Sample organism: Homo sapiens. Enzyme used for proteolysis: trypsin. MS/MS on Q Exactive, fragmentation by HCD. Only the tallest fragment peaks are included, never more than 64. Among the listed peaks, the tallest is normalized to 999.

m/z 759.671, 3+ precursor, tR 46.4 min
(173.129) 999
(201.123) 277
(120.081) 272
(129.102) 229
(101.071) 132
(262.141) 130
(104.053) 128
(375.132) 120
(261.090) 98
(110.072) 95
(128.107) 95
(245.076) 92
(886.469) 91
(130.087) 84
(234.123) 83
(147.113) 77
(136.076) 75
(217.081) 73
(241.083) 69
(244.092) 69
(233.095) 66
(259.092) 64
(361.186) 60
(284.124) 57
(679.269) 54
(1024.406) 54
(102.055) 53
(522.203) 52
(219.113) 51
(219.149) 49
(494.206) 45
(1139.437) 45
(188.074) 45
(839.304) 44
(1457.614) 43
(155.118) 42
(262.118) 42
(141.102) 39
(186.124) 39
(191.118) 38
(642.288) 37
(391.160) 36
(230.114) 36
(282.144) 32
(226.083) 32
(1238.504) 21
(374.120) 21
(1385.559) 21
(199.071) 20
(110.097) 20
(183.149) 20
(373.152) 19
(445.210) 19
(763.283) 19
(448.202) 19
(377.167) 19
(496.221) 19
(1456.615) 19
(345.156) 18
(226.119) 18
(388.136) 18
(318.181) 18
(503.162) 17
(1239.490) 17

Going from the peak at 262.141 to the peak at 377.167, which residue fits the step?
The spacing comes out at 115.026. That corresponds to aspartate (D), residue mass 115.027.

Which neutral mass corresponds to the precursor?
2275.991 Da, found by subtracting 1.00728 from the m/z and multiplying the difference by 3.

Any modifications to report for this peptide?
Yes (carbamidomethylation on K12, carbamidomethylation on C13 and carbamidomethylation on C14).

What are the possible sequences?
TVMENFVAFVDK[+57.0215]C[+57.0215]C[+57.0215]AADDK
Posterior probability: 90%

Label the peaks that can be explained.
102.055  imm E
104.053  imm M
120.081  imm F
129.102  y1-H2O
130.087  y1-NH3
147.113  y1
173.129  a2
191.118  int AF-CO
201.123  b2
219.113  int AF
226.083  int EN-H2O
233.095  int ME-CO
234.123  int NF-CO
244.092  int EN
261.090  int ME
262.118  int NF
262.141  y2
318.181  int FVA
361.186  int NFV
373.152  int ENF-H2O
375.132  int MEN
377.167  y3
391.160  int ENF
448.202  y4
522.203  int MENF
679.269  y6
839.304  y7
1024.406  y8
1139.437  y9
1238.504  y10
1385.559  y11
1456.615  y12

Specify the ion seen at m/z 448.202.
What appears at m/z 448.202 is y4, namely the last 4 residues (ADDK), charge 1+.

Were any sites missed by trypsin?
None present.

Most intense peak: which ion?
That's a2 at m/z 173.129, in other words the first 2 residues (TV), charge 1+, minus CO.

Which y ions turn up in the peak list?
y1, y2, y3, y4, y6, y7, y8, y9, y10, y11 and y12.